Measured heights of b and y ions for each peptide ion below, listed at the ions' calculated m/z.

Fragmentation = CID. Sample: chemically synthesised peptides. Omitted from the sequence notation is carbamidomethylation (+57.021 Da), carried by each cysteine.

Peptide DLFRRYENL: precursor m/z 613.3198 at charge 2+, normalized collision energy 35
229.118 2 b(2)
246.145 1 y(2)
344.698 2 b(5)++
347.680 1 y(5)++
375.187 1 y(3)
376.187 1 b(3)
425.730 3 y(6)++
426.230 3 b(6)++
490.751 28 b(7)++
499.264 28 y(7)++
532.288 3 b(4)
538.251 9 y(4)
555.806 100 y(8)++
688.389 1 b(5)
694.352 3 y(5)
850.453 2 y(6)
851.452 1 b(6)
980.495 5 b(7)
997.521 1 y(7)
1094.538 1 b(8)

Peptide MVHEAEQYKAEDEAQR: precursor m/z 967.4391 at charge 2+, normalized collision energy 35
303.178 1 y(2)
368.175 10 b(3)
374.215 9 y(3)
473.733 1 y(8)++
494.713 1 b(8)++
497.218 13 b(4)
503.257 46 y(4)
555.265 1 y(9)++
568.255 14 b(5)
594.279 1 b(10)++
618.284 17 y(5)
619.294 6 y(10)++
683.815 1 y(11)++
697.297 19 b(6)
716.314 1 b(12)++
719.334 3 y(12)++
747.327 21 y(6)
780.835 1 b(13)++
783.855 6 y(13)++
818.364 57 y(7)
825.356 23 b(7)
852.385 100 y(14)++
880.383 2 b(15)++
946.459 32 y(8)
988.419 28 b(8)
1109.522 35 y(9)
1116.514 17 b(9)
1187.551 7 b(10)
1237.581 22 y(10)
1316.594 12 b(11)
1366.623 23 y(11)
1431.621 37 b(12)
1437.661 37 y(12)
1560.663 5 b(13)
1566.703 13 y(13)
1631.701 3 b(14)
1703.762 1 y(14)
1759.759 4 b(15)

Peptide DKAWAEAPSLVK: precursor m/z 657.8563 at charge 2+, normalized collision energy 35
244.129 16 b(2)
246.181 3 y(2)
315.166 18 b(3)
351.166 1 b(6)++
359.265 1 y(3)
372.219 7 y(7)++
435.211 1 b(8)++
446.297 1 y(4)
478.727 1 b(9)++
501.246 27 b(4)
535.269 2 b(10)++
536.295 1 y(10)++
543.350 28 y(5)
572.283 18 b(5)
600.343 41 y(11)++
614.387 42 y(6)
701.325 14 b(6)
743.430 52 y(7)
772.362 16 b(7)
814.467 100 y(8)
869.415 1 b(8)
956.447 2 b(9)
1000.546 89 y(9)
1069.531 10 b(10)
1071.583 70 y(10)
1168.600 14 b(11)
1199.678 1 y(11)

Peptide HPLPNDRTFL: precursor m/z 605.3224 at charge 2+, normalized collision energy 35
235.119 44 b(2)
279.170 1 y(2)
280.153 1 b(5)++
326.177 1 y(5)++
337.666 1 b(6)++
348.203 7 b(3)
380.218 1 y(3)
415.717 1 b(7)++
431.725 23 y(7)++
466.241 2 b(8)++
488.267 7 y(8)++
536.793 83 y(9)++
539.775 21 b(9)++
559.299 2 b(5)
651.346 1 y(5)
674.326 6 b(6)
765.389 1 y(6)
862.442 100 y(7)
931.474 1 b(8)
975.526 58 y(8)
1072.579 22 y(9)
1078.543 1 b(9)

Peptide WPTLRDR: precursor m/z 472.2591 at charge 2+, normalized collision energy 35
175.119 58 y(1)
280.169 2 y(4)++
284.139 3 b(2)
290.146 4 y(2)
330.693 26 y(5)++
379.219 43 y(6)++
385.187 6 b(3)
385.203 6 b(6)++
446.247 10 y(3)
498.271 3 b(4)
559.331 4 y(4)
654.372 4 b(5)
660.379 8 y(5)
757.432 5 y(6)
769.399 100 b(6)

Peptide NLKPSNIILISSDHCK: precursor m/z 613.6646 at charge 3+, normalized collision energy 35
222.605 1 y(3)++
227.145 3 b(4)++
228.134 5 b(2)
280.118 1 y(4)++
307.143 9 y(2)
323.634 1 y(5)++
327.682 2 b(6)++
356.229 4 b(3)
367.150 6 y(6)++
384.224 11 b(7)++
423.692 14 y(7)++
440.766 16 b(8)++
444.202 8 y(3)
453.282 1 b(4)
480.234 17 y(8)++
497.308 22 b(9)++
536.776 10 y(9)++
540.314 6 b(5)
553.850 7 b(10)++
559.229 9 y(4)
593.318 6 y(10)++
597.366 12 b(11)++
646.261 20 y(5)
650.340 2 y(11)++
654.357 14 b(6)
693.856 2 y(12)++
698.396 2 b(13)++
733.293 58 y(6)
742.382 100 y(13)++
766.925 11 b(14)++
767.441 51 b(7)
806.430 43 y(14)++
846.377 46 y(7)
862.972 2 y(15)++
880.525 25 b(8)
959.461 33 y(8)
993.609 15 b(9)
1072.546 4 y(9)
1106.693 2 b(10)
1193.725 1 b(11)
1299.673 1 y(11)
1386.705 1 y(12)
1395.784 1 b(13)

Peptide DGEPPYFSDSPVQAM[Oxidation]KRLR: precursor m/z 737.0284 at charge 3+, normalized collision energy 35
222.656 1 y(3)++
288.203 1 y(2)
302.098 3 b(3)
360.221 1 y(5)++
395.739 1 y(6)++
399.151 1 b(4)
444.304 1 y(3)
459.769 1 y(7)++
496.204 1 b(5)
509.303 1 y(8)++
557.829 1 y(9)++
572.399 1 y(4)
601.345 9 y(10)++
659.267 5 b(6)
702.375 14 y(12)++
719.435 4 y(5)
775.909 14 y(13)++
790.472 1 y(6)
806.336 2 b(7)
857.441 4 y(14)++
883.391 1 b(16)++
893.368 1 b(8)
905.967 29 y(15)++
918.530 1 y(7)
954.493 100 y(16)++
961.441 1 b(17)++
1008.395 1 b(9)
1017.599 1 y(8)
1017.983 1 b(18)++
1019.015 1 y(17)++
1047.526 1 y(18)++
1095.427 1 b(10)
1114.651 1 y(9)
1192.479 1 b(11)
1201.683 1 y(10)
1291.548 1 b(12)
1316.710 1 y(11)
1765.774 1 b(16)

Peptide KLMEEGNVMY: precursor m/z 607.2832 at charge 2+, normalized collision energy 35
182.081 19 y(1)
242.186 1 b(2)
313.122 36 y(2)
373.227 5 b(3)
412.190 4 y(3)
451.226 19 b(8)++
502.269 19 b(4)
516.746 42 b(9)++
526.233 2 y(4)
583.254 6 y(5)
631.312 8 b(5)
688.333 1 b(6)
712.297 7 y(6)
802.376 7 b(7)
841.340 7 y(7)
901.445 100 b(8)
972.380 2 y(8)
1032.485 92 b(9)

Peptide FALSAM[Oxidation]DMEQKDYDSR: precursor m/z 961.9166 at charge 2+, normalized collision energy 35
332.197 1 b(3)
377.178 9 y(3)
419.229 10 b(4)
490.266 4 b(5)
540.241 48 y(4)
586.256 5 y(9)++
634.786 3 b(11)++
637.301 3 b(6)
655.268 35 y(5)
692.300 8 b(12)++
717.287 10 y(11)++
752.328 28 b(7)
783.363 24 y(6)
796.322 37 y(13)++
831.345 2 b(14)++
852.864 34 y(14)++
883.369 6 b(8)
888.382 14 y(15)++
911.422 52 y(7)
1012.411 10 b(9)
1040.464 19 y(8)
1140.470 10 b(10)
1171.505 66 y(9)
1268.565 10 b(11)
1286.532 39 y(10)
1383.592 47 b(12)
1433.567 14 y(11)
1504.604 14 y(12)
1546.655 8 b(13)
1591.636 11 y(13)
1661.682 100 b(14)
1748.714 3 b(15)

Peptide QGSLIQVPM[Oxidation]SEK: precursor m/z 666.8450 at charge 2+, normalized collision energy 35
186.087 1 b(2)
273.119 2 b(3)
276.155 1 y(2)
363.187 2 y(3)
386.203 4 b(4)
417.705 1 y(7)++
474.247 2 y(8)++
499.287 11 b(5)
510.223 1 y(4)
530.789 1 y(9)++
574.305 3 y(10)++
602.816 2 y(11)++
607.276 100 y(5)
627.346 8 b(6)
706.344 38 y(6)
726.414 18 b(7)
823.467 1 b(8)
834.403 71 y(7)
947.487 20 y(8)
970.503 1 b(9)
1057.535 1 b(10)
1060.571 5 y(9)
1147.603 3 y(10)
1186.577 2 b(11)
1204.624 2 y(11)